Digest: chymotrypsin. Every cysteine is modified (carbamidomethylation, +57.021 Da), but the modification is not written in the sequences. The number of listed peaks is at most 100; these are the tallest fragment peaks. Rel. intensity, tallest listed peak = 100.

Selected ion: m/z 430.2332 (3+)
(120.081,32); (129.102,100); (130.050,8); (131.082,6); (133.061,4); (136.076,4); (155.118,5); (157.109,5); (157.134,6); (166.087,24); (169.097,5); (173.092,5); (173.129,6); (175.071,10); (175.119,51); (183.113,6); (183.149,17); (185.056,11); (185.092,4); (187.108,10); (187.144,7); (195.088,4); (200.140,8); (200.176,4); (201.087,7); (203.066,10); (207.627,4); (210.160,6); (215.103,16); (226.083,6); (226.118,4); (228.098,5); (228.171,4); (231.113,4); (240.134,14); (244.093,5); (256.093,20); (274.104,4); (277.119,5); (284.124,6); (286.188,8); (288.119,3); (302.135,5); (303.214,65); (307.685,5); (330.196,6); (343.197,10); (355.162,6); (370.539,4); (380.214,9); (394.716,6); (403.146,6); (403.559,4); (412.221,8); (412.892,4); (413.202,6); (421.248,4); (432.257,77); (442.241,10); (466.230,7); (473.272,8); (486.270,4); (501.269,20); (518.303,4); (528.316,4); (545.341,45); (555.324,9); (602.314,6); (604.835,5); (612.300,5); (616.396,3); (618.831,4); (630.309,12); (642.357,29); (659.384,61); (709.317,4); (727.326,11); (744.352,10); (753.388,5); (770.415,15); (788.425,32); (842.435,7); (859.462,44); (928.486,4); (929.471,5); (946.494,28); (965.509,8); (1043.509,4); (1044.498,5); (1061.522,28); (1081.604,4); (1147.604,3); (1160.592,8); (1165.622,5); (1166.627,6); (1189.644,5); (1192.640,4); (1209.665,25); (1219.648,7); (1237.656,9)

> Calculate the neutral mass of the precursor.
Neutral mass = 3 × (m/z − 1.00728) = 1287.678 Da.

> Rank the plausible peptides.
KVDSAENIEKR (confidence 99%)

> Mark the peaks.
157.109 is y1-H2O; 173.092 is internal-AE-CO; 175.071 is internal-DS-CO; 175.119 is y1; 185.056 is internal-DS-H2O; 187.108 is internal-VD-CO; 200.176 is a2; 201.087 is internal-AE; 203.066 is internal-DS; 207.627 is y3-H2O^2; 210.160 is b2-H2O; 215.103 is internal-VD; 226.083 is internal-EN-H2O; 228.171 is b2; 244.093 is internal-EN; 256.093 is internal-DSA-H2O; 274.104 is internal-DSA; 284.124 is internal-VDS-H2O; 286.188 is y2-NH3; 288.119 is internal-SAE; 302.135 is internal-VDS; 303.214 is y2; 330.196 is y5^2; 343.197 is b3; 394.716 is y6^2; 403.146 is internal-DSAE; 412.221 is b4-H2O; 413.202 is b4-NH3; 432.257 is y3; 473.272 is a5; 501.269 is b5; 528.316 is y4-NH3; 545.341 is y4; 602.314 is a6; 612.300 is b6-H2O; 630.309 is b6; 642.357 is y5-NH3; 659.384 is y5; 727.326 is b7-NH3; 744.352 is b7; 770.415 is y6-H2O; 788.425 is y6; 842.435 is y7-NH3; 859.462 is y7; 928.486 is y8-H2O; 929.471 is y8-NH3; 946.494 is y8; 1043.509 is y9-H2O; 1044.498 is y9-NH3; 1061.522 is y9; 1160.592 is y10

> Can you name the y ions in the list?
y1, y2, y3, y4, y5, y6, y7, y8, y9 and y10.

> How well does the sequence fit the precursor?
Error -0.4 ppm vs. calculated m/z 430.2334.